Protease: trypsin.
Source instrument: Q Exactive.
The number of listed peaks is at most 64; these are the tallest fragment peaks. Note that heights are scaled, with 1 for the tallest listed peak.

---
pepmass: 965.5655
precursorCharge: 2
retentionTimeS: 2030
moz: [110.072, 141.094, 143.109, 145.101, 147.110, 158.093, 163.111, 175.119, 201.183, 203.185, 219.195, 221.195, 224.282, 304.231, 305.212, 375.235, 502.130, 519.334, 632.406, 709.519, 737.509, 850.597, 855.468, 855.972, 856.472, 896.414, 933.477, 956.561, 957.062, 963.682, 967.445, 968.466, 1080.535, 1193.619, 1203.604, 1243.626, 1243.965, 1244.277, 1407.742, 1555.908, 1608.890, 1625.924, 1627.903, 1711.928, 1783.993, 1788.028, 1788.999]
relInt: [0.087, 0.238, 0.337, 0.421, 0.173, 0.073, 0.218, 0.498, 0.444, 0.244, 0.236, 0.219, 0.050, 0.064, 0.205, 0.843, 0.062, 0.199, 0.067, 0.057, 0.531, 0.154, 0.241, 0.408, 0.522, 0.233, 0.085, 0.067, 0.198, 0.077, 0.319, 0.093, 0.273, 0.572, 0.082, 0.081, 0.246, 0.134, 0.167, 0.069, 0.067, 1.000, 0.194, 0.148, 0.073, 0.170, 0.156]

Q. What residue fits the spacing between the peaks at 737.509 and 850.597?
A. Spacing 113.088 -> leucine or isoleucine (L/I), residue mass 113.084.

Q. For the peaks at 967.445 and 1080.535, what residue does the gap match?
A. The step is 113.090; leucine or isoleucine (L/I) has residue mass 113.084 and matches it.

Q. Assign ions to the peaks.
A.
* 158.093 = y(1)-NH3
* 175.119 = y(1)
* 305.212 = intact tag
* 375.235 = y(3)
* 709.519 = a(1)
* 737.509 = b(1)
* 850.597 = b(2)
* 896.414 = y(8)
* 956.561 = prec-H2O++
* 963.682 = b(3)
* 967.445 = y(9)
* 1080.535 = y(10)
* 1193.619 = y(11)
* 1555.908 = b(9)

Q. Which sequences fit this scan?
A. [iTRAQ8plex]-K[iTRAQ8plex]LIASMTSDSLR (confident)

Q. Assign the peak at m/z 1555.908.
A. The identity of the m/z 1555.908 peak is b(9): the first 9 residues (KLIASMTSD), charge 1+.

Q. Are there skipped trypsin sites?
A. Cleavage did not occur after K1; the total is 1.

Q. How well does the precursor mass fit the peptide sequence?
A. Expected m/z 965.5662; deviation -0.7 ppm.

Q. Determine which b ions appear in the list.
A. b1, b2, b3 and b9.